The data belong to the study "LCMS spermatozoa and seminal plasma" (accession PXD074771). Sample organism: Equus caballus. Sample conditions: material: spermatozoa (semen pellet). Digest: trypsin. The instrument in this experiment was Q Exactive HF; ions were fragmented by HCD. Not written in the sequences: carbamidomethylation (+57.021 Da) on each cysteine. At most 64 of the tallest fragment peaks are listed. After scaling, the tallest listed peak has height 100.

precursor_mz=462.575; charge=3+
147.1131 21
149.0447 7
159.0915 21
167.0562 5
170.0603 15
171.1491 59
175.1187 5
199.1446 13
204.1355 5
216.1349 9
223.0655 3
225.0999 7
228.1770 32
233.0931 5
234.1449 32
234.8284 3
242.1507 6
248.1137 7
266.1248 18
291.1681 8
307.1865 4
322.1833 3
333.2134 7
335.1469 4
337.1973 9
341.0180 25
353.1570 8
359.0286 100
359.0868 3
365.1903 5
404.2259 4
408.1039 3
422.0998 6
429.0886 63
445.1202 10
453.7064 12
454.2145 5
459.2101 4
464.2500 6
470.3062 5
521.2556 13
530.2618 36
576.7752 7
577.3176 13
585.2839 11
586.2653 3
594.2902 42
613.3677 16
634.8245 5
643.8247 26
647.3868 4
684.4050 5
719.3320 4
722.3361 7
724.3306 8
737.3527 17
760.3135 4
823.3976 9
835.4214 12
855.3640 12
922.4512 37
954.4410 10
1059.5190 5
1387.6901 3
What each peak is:
- 171.1491: a2
- 594.2902: y11++
- 530.2618: y9++
- 234.1449: y2
- 643.8247: y12++
- 147.1131: y1
- 266.1248: int(GAH)
- 521.2556: y9-H2O++
- 199.1446: b2
- 835.4214: y7
- 585.2839: y11-H2O++
- 216.1349: y2-H2O
- 353.1570: y6-NH3++
- 333.2134: y3
- 722.3361: y6
- 464.2500: y4
- 634.8245: y12-H2O++
- 1059.5190: y9
- 365.1903: int(VGAH)
- 459.2101: int(SLEE)
Putative peptide: VVGAHSLEEMVSK (very high)
Modified residues: none
Calculated monoisotopic mass: 1384.7021 Da
Matched intensity: 39%
Bonds covered: 9 of 12
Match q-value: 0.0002
Source protein: 6-phosphogluconate dehydrogenase, decarboxylating (PGD, A0A9L0TPP8)
Organism: Equus caballus
Neutral mass: 1384.703 Da
Order taken from the database: G3-A4, H5-S6